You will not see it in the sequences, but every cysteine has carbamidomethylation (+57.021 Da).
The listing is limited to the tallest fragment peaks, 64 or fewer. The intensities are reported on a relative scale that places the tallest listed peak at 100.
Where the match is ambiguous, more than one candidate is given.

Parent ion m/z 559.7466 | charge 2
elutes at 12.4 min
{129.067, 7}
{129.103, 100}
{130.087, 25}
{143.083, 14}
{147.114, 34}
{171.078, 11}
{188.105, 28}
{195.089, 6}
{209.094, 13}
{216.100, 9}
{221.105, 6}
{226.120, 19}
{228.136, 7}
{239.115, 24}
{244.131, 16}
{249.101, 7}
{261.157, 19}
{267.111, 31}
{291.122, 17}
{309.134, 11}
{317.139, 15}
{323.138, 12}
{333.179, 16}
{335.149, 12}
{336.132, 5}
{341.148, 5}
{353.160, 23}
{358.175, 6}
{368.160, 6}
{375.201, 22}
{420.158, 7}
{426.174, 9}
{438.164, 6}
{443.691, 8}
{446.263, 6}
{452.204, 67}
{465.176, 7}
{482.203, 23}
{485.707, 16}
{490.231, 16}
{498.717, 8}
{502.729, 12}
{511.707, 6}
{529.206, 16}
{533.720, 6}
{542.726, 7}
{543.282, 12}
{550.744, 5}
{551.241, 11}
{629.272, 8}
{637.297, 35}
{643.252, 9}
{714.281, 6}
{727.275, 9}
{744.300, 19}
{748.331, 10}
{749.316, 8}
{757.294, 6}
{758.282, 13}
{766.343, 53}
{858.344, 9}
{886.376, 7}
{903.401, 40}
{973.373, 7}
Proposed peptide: NTHEFDNNK (confident, 99%)
Chemical formula: C46H67N15O18
Precursor mass error: -0.2 ppm
Cleavages seen: 8 of 8
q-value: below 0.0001
Neutral mass: 1117.479 Da
Order not shown by the fragments: none
Peaks accounted for:
m/z 129.103: y1-H2O
m/z 130.087: y1-NH3
m/z 147.114: y1
m/z 188.105: a2
m/z 216.100: b2
m/z 221.105: internal TH-H2O
m/z 239.115: internal TH
m/z 244.131: y2-NH3
m/z 249.101: internal HE-H2O
m/z 261.157: y2
m/z 267.111: internal HE
m/z 335.149: b3-H2O
m/z 336.132: b3-NH3
m/z 353.160: b3
m/z 358.175: y3-NH3
m/z 368.160: internal THE
m/z 375.201: y3
m/z 443.691: y7-NH3(2+)
m/z 452.204: y7(2+)
m/z 465.176: b4-NH3
m/z 482.203: b4
m/z 490.231: y4
m/z 502.729: y8(2+)
m/z 529.206: internal HEFD
m/z 550.744: precursor-H2O(2+)
m/z 551.241: precursor-NH3(2+)
m/z 629.272: b5
m/z 637.297: y5
m/z 727.275: b6-NH3
m/z 744.300: b6
m/z 748.331: y6-H2O
m/z 749.316: y6-NH3
m/z 766.343: y6
m/z 858.344: b7
m/z 886.376: y7-NH3
m/z 903.401: y7

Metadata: The proteins were cleaved with trypsin. The peptide ions were fragmented by HCD; the mass spectrometer was Orbitrap Exploris 480.